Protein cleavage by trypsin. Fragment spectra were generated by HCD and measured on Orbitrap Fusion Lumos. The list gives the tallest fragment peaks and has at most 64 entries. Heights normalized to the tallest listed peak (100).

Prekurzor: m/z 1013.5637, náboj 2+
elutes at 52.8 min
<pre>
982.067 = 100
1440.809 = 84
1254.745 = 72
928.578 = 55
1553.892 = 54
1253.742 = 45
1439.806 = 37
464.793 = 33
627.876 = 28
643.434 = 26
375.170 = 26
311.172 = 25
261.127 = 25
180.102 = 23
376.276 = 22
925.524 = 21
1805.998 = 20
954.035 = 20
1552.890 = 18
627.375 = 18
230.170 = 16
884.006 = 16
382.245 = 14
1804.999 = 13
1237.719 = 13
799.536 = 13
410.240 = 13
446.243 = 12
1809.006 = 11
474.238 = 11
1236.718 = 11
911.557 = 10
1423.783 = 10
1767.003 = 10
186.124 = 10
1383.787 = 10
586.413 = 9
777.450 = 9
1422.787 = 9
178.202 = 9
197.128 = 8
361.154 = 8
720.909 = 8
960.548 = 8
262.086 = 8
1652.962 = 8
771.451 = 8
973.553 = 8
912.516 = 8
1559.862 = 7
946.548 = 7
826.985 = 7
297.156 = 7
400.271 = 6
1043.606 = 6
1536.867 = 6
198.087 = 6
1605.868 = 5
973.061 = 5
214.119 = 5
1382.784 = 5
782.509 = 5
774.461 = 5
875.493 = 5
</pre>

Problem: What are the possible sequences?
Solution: IM[Oxidation]NVIGEPIDERGPIK[TMT6plex] (99%)

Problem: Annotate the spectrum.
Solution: {"y6": 928.578, "y9": 1253.742, "y11": 1439.806, "y9++ isotope": 627.876, "y4": 643.434, "b3": 375.170, "b3-CH4SO": 311.172, "b2": 261.127, "y1": 376.276, "y12": 1552.890, "y9++": 627.375, "intact tag": 230.170, "y9-NH3 isotope": 1237.719, "y5": 799.536, "b4-CH4SO": 410.240, "a4": 446.243, "b4": 474.238, "y9-NH3": 1236.718, "y6-NH3": 911.557, "y11-NH3 isotope": 1423.783, "y3": 586.413, "y11-NH3": 1422.787, "b2-CH4SO": 197.128, "int. M[Oxidation]NV": 361.154, "y7": 1043.606, "y10": 1382.784, "y5-NH3": 782.509}

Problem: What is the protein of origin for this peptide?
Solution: ATP synthase F(1) complex catalytic subunit beta, mitochondrial (Atp5f1b, P56480), residues 144 to 159.

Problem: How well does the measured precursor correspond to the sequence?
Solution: The computed m/z is 1013.5639; the error is therefore -0.2 ppm.

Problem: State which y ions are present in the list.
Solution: y1, y3, y4, y5, y6, y7, y9, y10, y11 and y12.

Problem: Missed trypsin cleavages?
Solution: Total missed: 1 (after R12).